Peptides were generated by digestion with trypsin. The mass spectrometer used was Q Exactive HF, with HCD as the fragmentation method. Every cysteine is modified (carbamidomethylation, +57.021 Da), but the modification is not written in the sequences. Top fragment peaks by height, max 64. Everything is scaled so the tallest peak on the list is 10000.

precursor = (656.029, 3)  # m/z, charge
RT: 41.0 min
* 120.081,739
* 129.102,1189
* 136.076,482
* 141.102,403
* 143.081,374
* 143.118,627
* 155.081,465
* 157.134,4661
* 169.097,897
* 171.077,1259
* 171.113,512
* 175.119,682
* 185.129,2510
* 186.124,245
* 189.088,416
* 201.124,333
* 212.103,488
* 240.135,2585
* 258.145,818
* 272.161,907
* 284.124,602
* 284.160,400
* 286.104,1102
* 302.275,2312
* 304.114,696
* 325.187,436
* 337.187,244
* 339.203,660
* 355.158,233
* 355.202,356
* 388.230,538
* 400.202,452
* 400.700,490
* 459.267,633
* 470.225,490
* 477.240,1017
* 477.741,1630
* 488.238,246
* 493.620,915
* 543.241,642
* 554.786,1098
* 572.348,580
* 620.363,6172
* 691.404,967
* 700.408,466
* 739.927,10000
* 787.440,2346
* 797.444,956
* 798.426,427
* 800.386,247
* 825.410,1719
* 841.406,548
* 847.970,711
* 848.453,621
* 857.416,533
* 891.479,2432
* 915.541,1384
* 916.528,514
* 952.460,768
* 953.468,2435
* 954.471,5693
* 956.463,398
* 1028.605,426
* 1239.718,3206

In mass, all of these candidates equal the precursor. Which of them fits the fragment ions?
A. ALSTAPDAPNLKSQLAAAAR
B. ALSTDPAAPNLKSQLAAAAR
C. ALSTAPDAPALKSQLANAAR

Select B (ALSTDPAAPNLKSQLAAAAR). b and y ion matches: 15 for A, 18 for B and 8 for C.

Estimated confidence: 99%
Fragment ions: internal-PA-CO (141.10), internal-AA (143.08), a2 (157.13), internal-PA (169.10), internal-ST-H2O (171.08), y1 (175.12), b2 (185.13), internal-ST (189.09), internal-LS (201.12), internal-PN (212.10), internal-PAA (240.14), b3 (272.16), internal-DPA (284.12), internal-STD-H2O (286.10), internal-STD (304.11), internal-PNL (325.19), internal-PAAP (337.19), b4-H2O (355.20), y4 (388.23), y5 (459.27), b5-H2O (470.23), b5 (488.24), y6 (572.35), y12²⁺ (620.36), y14²⁺ (691.40), y7 (700.41), y15²⁺ (739.93), y8 (787.44), y16²⁺ (797.44), y17²⁺ (847.97), y18²⁺ (891.48), y9 (915.54), y10 (1028.61), y12 (1239.72)